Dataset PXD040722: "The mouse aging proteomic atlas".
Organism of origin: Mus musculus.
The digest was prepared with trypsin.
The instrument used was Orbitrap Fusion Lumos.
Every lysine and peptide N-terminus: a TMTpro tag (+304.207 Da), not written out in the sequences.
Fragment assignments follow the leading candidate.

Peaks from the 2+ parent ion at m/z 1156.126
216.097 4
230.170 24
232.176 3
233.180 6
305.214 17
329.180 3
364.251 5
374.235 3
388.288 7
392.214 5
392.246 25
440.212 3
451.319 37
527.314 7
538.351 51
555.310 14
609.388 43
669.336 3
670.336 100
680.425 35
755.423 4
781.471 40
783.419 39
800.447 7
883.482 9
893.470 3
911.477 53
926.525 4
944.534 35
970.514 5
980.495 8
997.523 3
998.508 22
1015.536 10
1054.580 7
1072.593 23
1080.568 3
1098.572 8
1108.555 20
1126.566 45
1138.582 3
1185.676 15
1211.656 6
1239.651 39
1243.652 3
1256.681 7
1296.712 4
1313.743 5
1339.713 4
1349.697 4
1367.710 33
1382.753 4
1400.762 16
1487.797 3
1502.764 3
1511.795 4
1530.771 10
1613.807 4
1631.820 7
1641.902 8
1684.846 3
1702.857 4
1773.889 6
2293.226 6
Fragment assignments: 451.319 [y1 +K], 538.351 [y2 +S], 609.388 [y3 +A], 680.425 [y4 +A], 781.471 [y5 +T], 944.534 [y6 +Y], 1072.593 [y7 +Q], 1185.676 [y8 +L], 1313.743 [y9 +Q], 1400.762 [y10 +S], 1641.902 [y12 +LQ], 392.246 [b1 +S], 555.310 [b2 +Y], 670.336 [b3 +D], 783.419 [b4 +L], 911.477 [b5 +Q], 998.508 [b6 +S], 1126.566 [b7 +Q], 1239.651 [b8 +L], 1367.710 [b9 +Q], 1530.771 [b10 +Y], 1631.820 [b11 +T], 1702.857 [b12 +A], 1773.889 [b13 +A], 926.525 [y6-H2O], 1054.580 [y7-H2O], 1296.712 [y9-NH3], 1382.753 [y10-H2O], 1511.795 [y11-NH3], 893.470 [b5-H2O], 980.495 [b6-H2O], 1108.555 [b7-H2O], 1349.697 [b9-H2O], 1613.807 [b11-H2O], 1684.846 [b12-H2O], 364.251 [a1], 527.314 [a2], 755.423 [a4], 883.482 [a5], 970.514 [a6], 1098.572 [a7], 1211.656 [a8], 1339.713 [a9], 216.097 [int QS], 329.180 [int LQS], 305.214 [intact tag]
Sequence: SYDLQSQLQYTAASK
Match probability: 0.99
Alternative assignments: none close
Formula: C90[13C]14H165N21[15N]4O33
Calculated monoisotopic mass: 2310.2353 Da
Backbone bonds with an ion: 14 of 14
Protein: Nebulin (Neb, A0A571BF58)
Species: Mus musculus
Stretches of unproven order: none